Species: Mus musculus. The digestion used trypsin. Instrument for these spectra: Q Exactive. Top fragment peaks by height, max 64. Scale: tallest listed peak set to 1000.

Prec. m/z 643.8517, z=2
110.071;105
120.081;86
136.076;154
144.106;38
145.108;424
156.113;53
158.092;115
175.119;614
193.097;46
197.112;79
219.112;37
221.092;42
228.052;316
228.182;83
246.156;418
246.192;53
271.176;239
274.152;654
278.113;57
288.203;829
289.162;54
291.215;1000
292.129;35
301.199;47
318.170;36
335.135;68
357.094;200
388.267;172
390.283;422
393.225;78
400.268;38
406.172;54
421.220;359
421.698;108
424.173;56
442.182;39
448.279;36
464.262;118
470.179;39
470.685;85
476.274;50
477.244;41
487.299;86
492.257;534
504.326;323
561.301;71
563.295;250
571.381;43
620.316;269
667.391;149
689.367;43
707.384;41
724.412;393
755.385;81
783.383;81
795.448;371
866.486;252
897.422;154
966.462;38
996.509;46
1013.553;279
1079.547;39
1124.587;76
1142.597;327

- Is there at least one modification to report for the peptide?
  Yes, the peptide bears an iTRAQ 4-plex tag on the N-terminus and an iTRAQ 4-plex tag on K9.

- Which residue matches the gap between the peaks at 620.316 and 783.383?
  The two peaks differ by 163.067; this matches tyrosine (Y), residue mass 163.063.

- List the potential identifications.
  #1 [+144.1021]-EFAAGYNVK[+144.1021]: 0.99

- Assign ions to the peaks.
  291.215 → y1
390.283 → y2
504.326 → y3
667.391 → y4
724.412 → y5
795.448 → y6
866.486 → y7
1013.553 → y8
274.152 → b1
421.220 → b2
492.257 → b3
563.295 → b4
620.316 → b5
783.383 → b6
897.422 → b7
487.299 → y3-17
707.384 → y5-17
246.156 → a1
393.225 → a2
464.262 → a3
755.385 → a6
193.097 → internal GY-28
219.112 → internal FA
221.092 → internal GY
278.113 → internal YN
292.129 → internal AGY
335.135 → internal GYN
406.172 → internal AGYN
120.081 → F immonium
136.076 → Y immonium
145.108 → cleaved tag